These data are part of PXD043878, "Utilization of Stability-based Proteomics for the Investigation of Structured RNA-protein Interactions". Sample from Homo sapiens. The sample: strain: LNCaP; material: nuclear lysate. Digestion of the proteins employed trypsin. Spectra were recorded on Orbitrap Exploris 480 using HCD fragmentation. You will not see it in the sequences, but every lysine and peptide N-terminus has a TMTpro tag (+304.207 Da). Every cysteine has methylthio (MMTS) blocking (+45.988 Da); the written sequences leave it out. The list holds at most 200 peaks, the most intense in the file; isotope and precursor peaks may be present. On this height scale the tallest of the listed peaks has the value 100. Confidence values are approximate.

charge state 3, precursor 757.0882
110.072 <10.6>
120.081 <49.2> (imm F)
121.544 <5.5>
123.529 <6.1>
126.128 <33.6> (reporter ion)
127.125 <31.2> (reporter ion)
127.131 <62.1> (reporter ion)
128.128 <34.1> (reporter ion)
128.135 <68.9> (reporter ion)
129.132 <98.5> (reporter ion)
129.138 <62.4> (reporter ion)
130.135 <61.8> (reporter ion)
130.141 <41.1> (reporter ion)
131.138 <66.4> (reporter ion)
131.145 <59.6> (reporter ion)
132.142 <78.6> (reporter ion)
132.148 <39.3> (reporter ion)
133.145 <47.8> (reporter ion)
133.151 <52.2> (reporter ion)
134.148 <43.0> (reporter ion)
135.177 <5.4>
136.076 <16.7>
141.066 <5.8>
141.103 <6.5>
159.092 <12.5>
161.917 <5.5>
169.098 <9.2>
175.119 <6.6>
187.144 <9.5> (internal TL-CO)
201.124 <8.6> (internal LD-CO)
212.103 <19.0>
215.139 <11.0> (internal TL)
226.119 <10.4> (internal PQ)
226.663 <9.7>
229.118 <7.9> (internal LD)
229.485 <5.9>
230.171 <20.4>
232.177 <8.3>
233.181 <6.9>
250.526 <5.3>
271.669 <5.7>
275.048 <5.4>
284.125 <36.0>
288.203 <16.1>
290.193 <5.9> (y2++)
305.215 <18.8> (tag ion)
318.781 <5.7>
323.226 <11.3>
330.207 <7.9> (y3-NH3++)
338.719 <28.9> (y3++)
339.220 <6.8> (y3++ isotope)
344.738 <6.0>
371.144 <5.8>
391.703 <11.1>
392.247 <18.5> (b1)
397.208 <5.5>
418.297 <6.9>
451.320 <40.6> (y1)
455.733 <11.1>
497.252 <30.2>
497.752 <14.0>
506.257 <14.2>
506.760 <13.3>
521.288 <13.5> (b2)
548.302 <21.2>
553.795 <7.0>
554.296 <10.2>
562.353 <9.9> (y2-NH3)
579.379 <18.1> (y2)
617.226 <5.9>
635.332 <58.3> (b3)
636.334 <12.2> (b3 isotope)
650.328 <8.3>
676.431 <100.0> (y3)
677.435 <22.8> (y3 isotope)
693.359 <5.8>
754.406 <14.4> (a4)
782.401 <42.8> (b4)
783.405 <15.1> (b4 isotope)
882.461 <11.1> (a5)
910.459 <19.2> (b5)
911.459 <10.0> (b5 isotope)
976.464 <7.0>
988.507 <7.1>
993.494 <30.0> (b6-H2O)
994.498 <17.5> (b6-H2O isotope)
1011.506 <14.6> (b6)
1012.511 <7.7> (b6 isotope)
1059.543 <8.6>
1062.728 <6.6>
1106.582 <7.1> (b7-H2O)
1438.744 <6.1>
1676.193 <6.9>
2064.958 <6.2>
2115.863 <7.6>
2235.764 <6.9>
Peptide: SENFQTLLDAGLPQK (very strong)
Modifications: only the fixed ones; Elemental formula: C89[13C]14H167N21[15N]4O31; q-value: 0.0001; Protein: Heterogeneous nuclear ribonucleoprotein Q (SYNCRIP, O60506); Residues: 24-38; Neutral mass: 2268.243 Da; Termini: one end was not made by the enzyme